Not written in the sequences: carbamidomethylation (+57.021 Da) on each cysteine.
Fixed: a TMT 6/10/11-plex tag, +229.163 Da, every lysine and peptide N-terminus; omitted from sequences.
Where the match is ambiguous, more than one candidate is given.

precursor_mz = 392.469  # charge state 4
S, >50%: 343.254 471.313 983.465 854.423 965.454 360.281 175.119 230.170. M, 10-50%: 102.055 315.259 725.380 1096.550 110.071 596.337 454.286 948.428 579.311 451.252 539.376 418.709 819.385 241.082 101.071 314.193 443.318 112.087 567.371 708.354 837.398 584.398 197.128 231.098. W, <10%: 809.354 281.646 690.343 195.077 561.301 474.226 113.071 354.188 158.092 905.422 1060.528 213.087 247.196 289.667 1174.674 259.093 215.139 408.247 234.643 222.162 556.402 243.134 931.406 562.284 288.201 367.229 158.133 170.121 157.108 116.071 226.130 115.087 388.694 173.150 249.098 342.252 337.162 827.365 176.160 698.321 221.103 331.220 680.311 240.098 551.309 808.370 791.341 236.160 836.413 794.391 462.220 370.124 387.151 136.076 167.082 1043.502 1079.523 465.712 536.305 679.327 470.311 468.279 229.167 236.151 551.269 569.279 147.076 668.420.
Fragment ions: imm. Q 101.071 | imm. E 102.055 | imm. H 110.071 | imm. R-NH3 112.087 | y1-H2O 157.108 | y1-NH3 158.092 | y1 175.119 | LE-CO internal 215.139 | y3-NH3^2+ 226.130 | intact tag 230.170 | EE-CO internal 231.098 | y3^2+ 234.643 | EE-H2O internal 241.082 | LE internal 243.134 | EE internal 259.093 | y2-NH3 314.193 | a1 315.259 | y2 331.220 | b1 343.254 | y5-H2O^2+ 354.188 | EEQ internal 387.151 | y6-H2O^2+ 418.709 | a2 443.318 | y3-NH3 451.252 | b2-NH3 454.286 | y3 468.279 | b2 471.313 | EQHR internal 551.269 | a3 556.402 | b3-NH3 567.371 | y4-NH3 579.311 | b3 584.398 | y4 596.337 | y5-NH3 708.354 | y5 725.380 | y6-H2O 836.413 | y6-NH3 837.398 | y6 854.423 | y7-H2O 965.454 | y7 983.465 | y8-NH3 1079.523 | y8 1096.550
Plausible peptides:
  LQLEEEQHRR [0.99]
Modifications: only the fixed ones
Molecular formula: C63[13C]4H112N21[15N]O21
Intensity explained: 74%
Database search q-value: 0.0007
Protein match: Periplakin (PPL, O60437)
Residues: 1464-1473
Taxon: Homo sapiens
Measured neutral mass: 1565.847 Da

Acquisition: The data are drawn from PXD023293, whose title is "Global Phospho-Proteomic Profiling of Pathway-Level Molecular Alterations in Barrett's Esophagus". Species: Homo sapiens. The digestion used trypsin. Recorded on Q Exactive HF-X. Processing: isotope clusters collapsed and converted to charge 1; other peaks left as measured.